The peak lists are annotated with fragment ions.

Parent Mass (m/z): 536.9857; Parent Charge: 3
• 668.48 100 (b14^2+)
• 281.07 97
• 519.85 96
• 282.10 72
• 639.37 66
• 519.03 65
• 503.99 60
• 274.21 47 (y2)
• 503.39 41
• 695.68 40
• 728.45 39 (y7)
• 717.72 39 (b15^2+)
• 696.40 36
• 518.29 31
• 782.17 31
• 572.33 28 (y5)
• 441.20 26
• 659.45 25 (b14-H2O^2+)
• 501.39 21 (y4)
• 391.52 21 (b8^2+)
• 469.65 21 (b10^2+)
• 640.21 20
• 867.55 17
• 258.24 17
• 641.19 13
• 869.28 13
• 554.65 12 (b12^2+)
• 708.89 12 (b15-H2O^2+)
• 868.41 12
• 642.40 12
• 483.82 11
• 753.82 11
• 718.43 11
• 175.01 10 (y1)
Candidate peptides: {"QADIVIAAVGVANLVR": 0.90}
Formula: C71H125N21O21
Intensity explained: 32%
Cleavages seen: 7 of 15
Observed mass: 1607.935 Da

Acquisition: The analysed material came from Oryza sativa. Sample details: material: undifferentiated cultured cells; extract: tryptic digest. Cleavage enzyme: trypsin. Note that the instrument was LTQ Orbitrap. Fragments were measured at unit resolution, so match them within 0.5 m/z.